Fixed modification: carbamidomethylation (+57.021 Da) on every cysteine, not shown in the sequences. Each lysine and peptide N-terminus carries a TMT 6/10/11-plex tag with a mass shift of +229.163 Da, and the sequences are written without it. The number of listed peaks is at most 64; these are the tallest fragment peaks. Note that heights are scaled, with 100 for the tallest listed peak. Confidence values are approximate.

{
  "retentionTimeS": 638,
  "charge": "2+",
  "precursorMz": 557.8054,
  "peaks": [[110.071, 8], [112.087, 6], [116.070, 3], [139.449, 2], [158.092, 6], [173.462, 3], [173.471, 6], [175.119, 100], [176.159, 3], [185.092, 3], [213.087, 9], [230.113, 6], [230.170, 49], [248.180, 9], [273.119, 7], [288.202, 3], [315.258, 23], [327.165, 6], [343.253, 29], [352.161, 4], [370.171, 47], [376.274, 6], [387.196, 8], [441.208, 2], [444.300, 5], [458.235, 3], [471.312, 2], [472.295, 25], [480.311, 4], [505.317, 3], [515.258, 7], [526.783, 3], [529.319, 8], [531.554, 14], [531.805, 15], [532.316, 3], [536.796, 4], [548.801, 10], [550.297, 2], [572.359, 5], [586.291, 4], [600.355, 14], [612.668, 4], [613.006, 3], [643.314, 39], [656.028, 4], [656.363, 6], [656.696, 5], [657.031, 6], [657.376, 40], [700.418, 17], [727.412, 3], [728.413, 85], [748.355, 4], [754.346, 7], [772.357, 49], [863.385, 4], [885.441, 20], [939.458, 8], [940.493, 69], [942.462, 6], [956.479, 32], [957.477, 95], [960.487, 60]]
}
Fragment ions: 175.119 [y1] | 387.196 [y3] | 458.235 [y4] | 515.258 [y5] | 586.291 [y6] | 643.314 [y7] | 772.357 [y8] | 343.253 [b1] | 472.295 [b2] | 529.319 [b3] | 600.355 [b4] | 657.376 [b5] | 728.413 [b6] | 940.493 [b8] | 158.092 [y1-17] | 273.119 [y2-17] | 370.171 [y3-17] | 441.208 [y4-17] | 754.346 [y8-18] | 315.258 [a1] | 444.300 [a2] | 572.359 [a4] | 700.418 [a6] | 548.801 [precursor-18^2] | 185.092 [internal PD-28] | 213.087 [internal PD] | 112.087 [immonium R-17] | 230.170 [tag ion]
Suggested sequence: IEGAGAPDR
Certainty: confident
Chemical formula: C44[13C]4H80N13[15N]O16
Theoretical neutral mass: 1113.5981 Da
Share of listed intensity explained: 65%
Bond coverage: 7 of 8
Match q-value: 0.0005
Protein match: Kinetochore protein SPC25 (CTHT_0002500, G0RZC7)
Measured neutral mass: 1113.596 Da
Residues the ladder does not order: P7-D8

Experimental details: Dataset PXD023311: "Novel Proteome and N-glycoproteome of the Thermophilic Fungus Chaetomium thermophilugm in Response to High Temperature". Species of origin: Thermochaetoides thermophila. Sample details: strain: CGMCC 3.17990; material: mycelium; medium: CCM medium; time: 3 days growth; temperature: 30, 50 and 55 °C mixed in one TMT set; fraction: 5. The peptides result from digestion with trypsin. For these measurements the instrument was Q Exactive Plus and fragmentation was done by HCD.